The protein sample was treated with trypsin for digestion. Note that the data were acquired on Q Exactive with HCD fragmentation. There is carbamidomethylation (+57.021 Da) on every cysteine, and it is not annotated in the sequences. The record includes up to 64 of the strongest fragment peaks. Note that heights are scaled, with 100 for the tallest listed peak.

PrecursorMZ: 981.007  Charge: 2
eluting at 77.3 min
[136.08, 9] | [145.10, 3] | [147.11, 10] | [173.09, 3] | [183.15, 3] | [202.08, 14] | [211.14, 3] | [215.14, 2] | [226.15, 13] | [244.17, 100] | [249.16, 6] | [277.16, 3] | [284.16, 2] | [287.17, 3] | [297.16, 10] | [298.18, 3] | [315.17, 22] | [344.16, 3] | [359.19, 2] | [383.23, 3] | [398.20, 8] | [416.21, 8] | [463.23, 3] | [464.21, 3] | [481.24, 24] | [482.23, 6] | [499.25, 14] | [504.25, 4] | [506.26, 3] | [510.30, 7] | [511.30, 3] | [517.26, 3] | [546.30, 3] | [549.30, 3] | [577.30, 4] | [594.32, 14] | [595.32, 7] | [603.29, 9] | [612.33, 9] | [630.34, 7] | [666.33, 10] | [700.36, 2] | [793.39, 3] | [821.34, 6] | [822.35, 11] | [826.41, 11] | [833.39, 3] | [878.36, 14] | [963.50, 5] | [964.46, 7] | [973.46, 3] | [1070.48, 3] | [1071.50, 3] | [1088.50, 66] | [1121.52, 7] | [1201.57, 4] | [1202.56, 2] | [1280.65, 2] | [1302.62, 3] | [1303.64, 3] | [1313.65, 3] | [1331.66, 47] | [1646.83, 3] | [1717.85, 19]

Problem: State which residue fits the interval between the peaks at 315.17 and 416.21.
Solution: The difference is 101.04, which corresponds to threonine (T), residue mass 101.05.

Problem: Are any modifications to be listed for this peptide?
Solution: Nope.

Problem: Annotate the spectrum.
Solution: {"y(1)": 147.11, "y(2)": 244.17, "y(3)": 359.19, "y(4)": 506.26, "y(8)": 822.35, "y(10)²⁺": 504.25, "y(12)": 1121.52, "y(14)": 1331.66, "y(14)²⁺": 666.33, "y(17)": 1646.83, "b(2)": 202.08, "b(3)": 315.17, "b(4)": 416.21, "b(5)": 517.26, "b(6)": 630.34, "b(18)": 1717.85, "y(2)-H2O": 226.15, "y(14)-H2O": 1313.65, "b(3)-H2O": 297.16, "b(4)-H2O": 398.20, "b(5)-H2O": 499.25, "b(6)-H2O": 612.33, "b(17)-NH3²⁺": 793.39, "a(3)": 287.17, "int(LP-CO)": 183.15, "int(LP)": 211.14, "int(LT)": 215.14, "int(PLGGGK)": 510.30}

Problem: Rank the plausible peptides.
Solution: NSLTTLPLGGGKGGSDFDPK
Confidence in the match: 0.99
Could also be: none found